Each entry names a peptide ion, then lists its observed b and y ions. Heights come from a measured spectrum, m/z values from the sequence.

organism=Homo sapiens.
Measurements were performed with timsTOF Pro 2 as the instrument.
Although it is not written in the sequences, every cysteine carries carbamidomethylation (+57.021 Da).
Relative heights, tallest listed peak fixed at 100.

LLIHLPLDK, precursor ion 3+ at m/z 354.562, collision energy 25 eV
262.140;42.4 <y2>
361.713;100.0 <y6^2>
375.224;41.5 <y3>
418.255;47.8 <y7^2>
472.277;23.4 <y4>
474.797;39.7 <y8^2>
585.361;47.8 <y5>
722.420;37.5 <y6>

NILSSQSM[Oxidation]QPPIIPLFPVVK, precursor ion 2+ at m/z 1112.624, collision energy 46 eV
428.250;64.7 <b4>
442.302;100.0 <y4>
799.508;79.4 <y7>
877.408;41.8 <b8>
912.592;48.8 <y8>
1005.467;84.1 <b9>
1219.781;77.1 <y11>
1347.840;42.4 <y12>
1425.741;65.3 <b13>

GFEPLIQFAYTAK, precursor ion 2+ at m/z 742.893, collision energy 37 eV
205.097;100.0 <b2>
544.277;53.8 <b5>
553.298;98.6 <y5>
700.366;87.7 <y6>
828.425;19.0 <y7>
932.488;20.4 <b8>
941.509;59.2 <y8>
1054.593;70.8 <y9>
1151.646;40.8 <y10>

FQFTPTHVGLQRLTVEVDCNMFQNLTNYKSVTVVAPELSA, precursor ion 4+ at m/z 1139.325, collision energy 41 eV
419.214;14.6 <y4>
423.203;21.1 <b3>
516.266;100.0 <y5>
587.304;30.4 <y6>
682.377;18.2 <y13^2>
686.372;34.0 <y7>
785.440;14.3 <y8>
813.941;23.2 <b14^2>
927.997;26.1 <b16^2>
1301.120;18.2 <y23^2>
1432.186;11.7 <b24^2>
1578.837;22.2 <y15>

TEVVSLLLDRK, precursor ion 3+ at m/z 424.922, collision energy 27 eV
231.098;64.6 <b2>
303.214;27.7 <y2>
330.166;11.5 <b3>
379.250;37.5 <y6^2>
418.241;66.6 <y3>
422.766;48.0 <y7^2>
472.300;47.6 <y8^2>
516.266;32.8 <b5>
531.325;100.0 <y4>
644.409;49.0 <y5>
742.435;34.4 <b7>
757.493;36.2 <y6>
844.525;26.7 <y7>
943.594;18.2 <y8>

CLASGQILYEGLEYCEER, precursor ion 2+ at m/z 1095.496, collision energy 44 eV
345.159;98.1 <b3>
593.235;31.8 <y4>
617.271;100.0 <b6>
730.355;85.5 <b7>
756.298;46.7 <y5>
843.439;51.4 <b8>
885.341;42.5 <y6>
998.425;58.0 <y7>
1006.503;42.5 <b9>
1055.446;44.8 <y8>
1135.545;69.1 <b10>
1184.489;38.3 <y9>
1192.567;62.2 <b11>
1305.651;44.8 <b12>
1347.552;32.7 <y10>

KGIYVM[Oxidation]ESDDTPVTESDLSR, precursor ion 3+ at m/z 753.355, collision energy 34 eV
404.196;27.8 <y7^2>
462.271;28.2 <b4>
490.262;26.9 <y4>
502.256;100.0 <y9^2>
552.780;25.8 <y10^2>
561.340;46.9 <b5>
577.294;24.9 <y5>
577.755;50.2 <b10^2>
628.279;38.6 <b11^2>
667.807;20.0 <y12^2>
676.806;34.8 <b12^2>
706.337;37.2 <y6>
708.375;28.2 <b6>
726.340;41.0 <b13^2>
775.844;34.4 <y14^2>
776.864;18.5 <b14^2>
807.384;43.9 <y7>
837.417;22.7 <b7>
906.453;39.4 <y8>
924.450;21.1 <b8>
1003.505;68.3 <y9>
1039.476;20.7 <b9>
1104.553;18.9 <y10>
1154.503;10.1 <b10>
1255.551;17.2 <b11>

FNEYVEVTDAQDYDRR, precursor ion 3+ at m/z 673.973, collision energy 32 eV
262.119;89.2 <b2>
331.220;62.6 <y2>
391.161;46.4 <b3>
446.247;31.1 <y3>
554.225;32.9 <b4>
570.257;100.0 <y9^2>
609.310;52.2 <y4>
653.293;41.9 <b5>
684.313;79.7 <y11^2>
733.847;60.8 <y12^2>
815.379;71.6 <y13^2>
879.900;93.7 <y14^2>
936.922;38.3 <y15^2>
1038.460;91.0 <y8>

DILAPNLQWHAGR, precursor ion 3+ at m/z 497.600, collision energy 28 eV
303.178;25.7 <y3>
342.202;22.1 <b3>
434.233;47.1 <y7^2>
440.236;9.8 <y4>
491.254;39.4 <y8^2>
539.781;100.0 <y9^2>
575.299;27.8 <y10^2>
626.316;46.9 <y5>
631.841;51.5 <y11^2>
754.374;29.4 <y6>
867.458;31.4 <y7>
981.501;23.5 <y8>
1078.554;24.8 <y9>

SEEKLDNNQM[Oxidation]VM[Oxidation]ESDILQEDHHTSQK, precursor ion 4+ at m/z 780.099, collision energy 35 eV
217.082;58.0 <b2>
346.124;45.1 <b3>
369.188;61.4 <y6^2>
426.702;78.0 <y7^2>
463.251;57.2 <y4>
465.712;73.5 <b8^2>
474.219;52.3 <b4>
529.741;54.9 <b9^2>
555.252;49.6 <y9^2>
587.304;30.7 <b5>
600.310;40.5 <y5>
603.259;61.0 <b10^2>
611.794;48.1 <y10^2>
652.793;71.6 <b11^2>
702.330;34.1 <b6>
725.850;40.5 <y12^2>
726.311;20.1 <b12^2>
737.369;59.1 <y6>
769.366;21.6 <y13^2>
790.832;23.5 <b13^2>
816.373;20.5 <b7>
833.887;69.7 <y14^2>
907.405;71.2 <y15^2>
930.416;48.9 <b8>
956.939;47.3 <y16^2>
1030.457;100.0 <y17^2>
1058.475;15.5 <b9>
1109.497;42.0 <y9>
1205.510;23.9 <b10>
1335.665;20.1 <y11>